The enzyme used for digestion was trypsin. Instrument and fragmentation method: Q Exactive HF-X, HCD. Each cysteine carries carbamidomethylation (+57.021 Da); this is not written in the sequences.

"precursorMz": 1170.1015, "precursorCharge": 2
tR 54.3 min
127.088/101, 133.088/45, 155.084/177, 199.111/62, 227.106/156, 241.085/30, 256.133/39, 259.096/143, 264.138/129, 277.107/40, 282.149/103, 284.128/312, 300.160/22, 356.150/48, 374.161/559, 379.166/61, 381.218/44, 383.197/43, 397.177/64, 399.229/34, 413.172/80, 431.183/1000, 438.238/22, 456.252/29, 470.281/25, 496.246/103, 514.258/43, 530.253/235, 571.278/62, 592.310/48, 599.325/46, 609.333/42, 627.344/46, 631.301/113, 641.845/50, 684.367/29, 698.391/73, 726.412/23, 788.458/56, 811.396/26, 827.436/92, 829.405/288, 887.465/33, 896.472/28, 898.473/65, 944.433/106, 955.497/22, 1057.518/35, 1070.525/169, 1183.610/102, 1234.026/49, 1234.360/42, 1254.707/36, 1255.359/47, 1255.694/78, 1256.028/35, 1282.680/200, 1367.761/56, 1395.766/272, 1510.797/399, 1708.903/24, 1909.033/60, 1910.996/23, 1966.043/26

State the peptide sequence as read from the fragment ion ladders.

Precursor m/z 1170.1015, charge 2+, neutral mass 2338.188 Da.

y-ion series, C-terminus onward, starting at 19.018 (water plus a proton):
y2 277.107: +258.089 = a gap consistent with E + E
y3 374.161: +97.054 = P
y4 431.183: +57.022 = G
y5 530.253: +99.070 = V
y6 631.301: +101.048 = T
y8 829.405: +198.104 = possibly P + T
y9 944.433: +115.028 = D
y10 1057.518: +113.085 = L/I
Taking the last y ion from MH+ leaves 1281.68 = a gap, not read here

b series | from N-terminus | start H+ (1.007):
b(n) 470.281: +469.274 = a gap, not read here
b(n) 599.325: +129.044 = E
b(n) 698.391: +99.066 = V
b(n) 827.436: +129.045 = E
b(n) 898.473: +71.037 = A
b(n) 955.497: +57.024 = G
b(n) 1070.525: +115.028 = D
b(n) 1183.610: +113.085 = L/I
b(n) 1282.680: +99.070 = V
b(n) 1395.766: +113.086 = L/I
b(n) 1510.797: +115.031 = D
b(n) 1708.903: +198.106 = possibly P + T
b(n) 1909.033: +200.130 = possibly L/I + S, or T + V
b(n) 1966.043: +57.010 = G
Subtract the last b ion from the whole peptide (MH+, less water): 355.14 = a gap, not read here

Sequence with mass gaps: <469.274>EVEAGDLVLD<198.106>TVGP<258.089>. Each L may be isoleucine.

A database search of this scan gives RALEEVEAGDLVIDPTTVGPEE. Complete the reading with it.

The gap of 469.274 is RALE, calculated 469.265.
The gap of 198.106 is PT, calculated 198.100.
The gap of 258.089 is EE, calculated 258.085.
Total: 2338.154 Da calculated, 2338.188 Da from the precursor.

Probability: 99%
Marked peaks: 127.088: internal GP-28, 155.084: internal GP, 199.111: internal PT, 227.106: internal PE, 259.096: y2-18, 277.107: y2, 282.149: internal VEA-18, 284.128: internal GPE, 300.160: internal VEA, 356.150: y3-18, 374.161: y3, 383.197: internal VGPE, 399.229: internal PTTV, 413.172: y4-18, 431.183: y4, 456.252: internal PTTVG, 470.281: b4, 530.253: y5, 592.310: b11(2+), 599.325: b5, 631.301: y6, 641.845: b12(2+), 698.391: b6, 811.396: y8-18, 827.436: b7, 829.405: y8, 896.472: b17-18(2+), 898.473: b8, 944.433: y9, 955.497: b9, 1057.518: y10, 1070.525: b10, 1183.610: b11, 1282.680: b12, 1395.766: b13, 1510.797: b14, 1708.903: b16, 1909.033: b18, 1966.043: b19